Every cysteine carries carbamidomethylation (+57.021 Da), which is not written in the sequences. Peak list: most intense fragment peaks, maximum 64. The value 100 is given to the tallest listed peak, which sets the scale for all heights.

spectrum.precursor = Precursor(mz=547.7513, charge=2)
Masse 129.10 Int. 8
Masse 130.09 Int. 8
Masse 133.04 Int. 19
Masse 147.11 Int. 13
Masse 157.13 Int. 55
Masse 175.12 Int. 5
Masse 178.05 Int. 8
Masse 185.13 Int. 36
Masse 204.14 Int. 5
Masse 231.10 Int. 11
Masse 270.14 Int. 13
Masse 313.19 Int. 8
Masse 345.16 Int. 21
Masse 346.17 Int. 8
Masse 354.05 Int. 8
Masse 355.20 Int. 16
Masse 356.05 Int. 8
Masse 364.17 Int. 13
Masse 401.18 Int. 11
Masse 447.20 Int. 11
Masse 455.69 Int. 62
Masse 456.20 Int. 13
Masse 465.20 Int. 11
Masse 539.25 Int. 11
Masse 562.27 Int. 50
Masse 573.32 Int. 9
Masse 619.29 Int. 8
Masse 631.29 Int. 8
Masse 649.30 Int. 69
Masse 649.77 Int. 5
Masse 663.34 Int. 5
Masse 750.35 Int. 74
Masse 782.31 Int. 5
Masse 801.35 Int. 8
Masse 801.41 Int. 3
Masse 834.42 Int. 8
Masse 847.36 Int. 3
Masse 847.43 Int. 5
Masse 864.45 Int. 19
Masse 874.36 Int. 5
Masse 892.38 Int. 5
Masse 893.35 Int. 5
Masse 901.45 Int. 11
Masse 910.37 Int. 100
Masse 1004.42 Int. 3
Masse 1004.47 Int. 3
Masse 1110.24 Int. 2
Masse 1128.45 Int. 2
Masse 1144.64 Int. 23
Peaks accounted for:
  910.37 y(8)
  750.35 y(7)
  649.30 y(6)
  455.69 y(8)^2+
  157.13 a(2)
  562.27 y(5)
  185.13 b(2)
  345.16 b(3)
  133.04 immonium C(cam)
  364.17 y(3)
  447.20 y(4)-18
  129.10 y(1)-18
  130.09 y(1)-17
  631.29 y(6)-18
  893.35 y(8)-17
  204.14 y(2)
  892.38 y(8)-18
Candidates: {"AICTSPTCGK": 0.99}
Modifications: only the fixed ones; Calculated mass: 1093.4896 Da; Backbone bonds with an ion: 6 of 9; Neutral mass: 1093.488 Da

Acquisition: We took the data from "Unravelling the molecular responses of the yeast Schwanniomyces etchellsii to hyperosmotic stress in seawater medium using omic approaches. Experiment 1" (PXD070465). Experimental condition: organism: Schwanniomyces etchellsii; strain: CECT 11406; material: yeast cells. The protease here was trypsin. Mass spectrometer: TripleTOF 6600+.